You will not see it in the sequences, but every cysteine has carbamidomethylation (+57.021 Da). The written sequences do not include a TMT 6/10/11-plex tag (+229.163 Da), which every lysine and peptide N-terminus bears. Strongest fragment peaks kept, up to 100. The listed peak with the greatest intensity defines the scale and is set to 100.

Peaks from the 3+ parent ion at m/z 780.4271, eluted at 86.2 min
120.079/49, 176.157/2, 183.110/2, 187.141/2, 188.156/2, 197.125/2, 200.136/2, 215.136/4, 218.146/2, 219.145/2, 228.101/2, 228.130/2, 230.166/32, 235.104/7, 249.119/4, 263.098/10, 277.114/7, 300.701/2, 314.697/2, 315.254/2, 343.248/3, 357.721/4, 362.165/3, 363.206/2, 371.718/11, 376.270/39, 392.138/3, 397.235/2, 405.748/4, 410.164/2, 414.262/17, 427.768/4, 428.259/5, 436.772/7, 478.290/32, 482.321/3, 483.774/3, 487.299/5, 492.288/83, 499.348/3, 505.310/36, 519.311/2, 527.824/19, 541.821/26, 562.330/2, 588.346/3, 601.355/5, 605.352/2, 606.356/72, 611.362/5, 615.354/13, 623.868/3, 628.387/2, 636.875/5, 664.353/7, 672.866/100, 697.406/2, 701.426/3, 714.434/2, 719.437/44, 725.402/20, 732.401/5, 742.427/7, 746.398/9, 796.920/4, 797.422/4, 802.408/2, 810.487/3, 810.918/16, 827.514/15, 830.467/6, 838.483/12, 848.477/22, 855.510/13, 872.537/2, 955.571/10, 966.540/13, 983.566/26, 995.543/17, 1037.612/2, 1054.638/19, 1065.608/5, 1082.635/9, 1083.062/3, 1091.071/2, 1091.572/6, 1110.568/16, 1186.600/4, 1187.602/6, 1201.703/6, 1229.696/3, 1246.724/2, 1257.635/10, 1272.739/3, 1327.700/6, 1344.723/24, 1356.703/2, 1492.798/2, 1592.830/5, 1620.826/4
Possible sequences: {"IRENIQVFDFELTEK": "99%"}
PTMs: only the fixed ones
Calculated mass: 2338.2938 Da
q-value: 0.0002
Observed mass: 2338.259 Da
Order not fixed by the main ion series: none
Fragment annotation: 120.079 -> imm F, 187.141 -> int(LT-CO), 197.125 -> int(LT-H2O), 200.136 -> int(NI-CO), 215.136 -> int(LT), 228.130 -> int(NI), 230.166 -> intact tag, 235.104 -> int(FD-CO), 249.119 -> int(FE-CO), 263.098 -> int(FD), 277.114 -> int(FE), 314.697 -> b3++, 315.254 -> a1, 343.248 -> b1, 362.165 -> int(VFD), 363.206 -> b4-NH3++, 371.718 -> b4++, 376.270 -> y1, 392.138 -> int(DFE), 410.164 -> int(FDF), 428.259 -> b5++, 482.321 -> b2-NH3, 483.774 -> b6-NH3++, 487.299 -> y2-H2O, 492.288 -> b6++, 499.348 -> b2, 505.310 -> y2, 541.821 -> b7++, 588.346 -> y3-H2O, 606.356 -> y3, 611.362 -> b3-NH3, 615.354 -> b8++, 628.387 -> b3, 664.353 -> b9-NH3++, 672.866 -> b9++, 701.426 -> y4-H2O, 714.434 -> a4, 719.437 -> y4, 725.402 -> b4-NH3, 742.427 -> b4, 746.398 -> b10++, 802.408 -> b11-NH3++, 810.918 -> b11++, 827.514 -> a5, 830.467 -> y5-H2O, 838.483 -> b5-NH3, 848.477 -> y5, 855.510 -> b5, 955.571 -> a6, 966.540 -> b6-NH3, 983.566 -> b6, 995.543 -> y6, 1054.638 -> a7, 1065.608 -> b7-NH3, 1082.635 -> b7, 1110.568 -> y7, 1201.703 -> a8, 1229.696 -> b8, 1257.635 -> y8, 1327.700 -> b9-NH3, 1344.723 -> b9, 1356.703 -> y9, 1592.830 -> a11, 1620.826 -> b11

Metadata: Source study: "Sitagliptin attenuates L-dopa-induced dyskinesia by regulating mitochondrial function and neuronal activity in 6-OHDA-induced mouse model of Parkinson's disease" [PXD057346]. Derived from Mus musculus. Sample conditions: run type: fraction series; material: striatum; mixed conditions: vehicle + L-dopa and sitagliptin + L-dopa; fraction: fraction 03. Digestion was done with trypsin. Instrument = Orbitrap Exploris 240; fragmentation = HCD.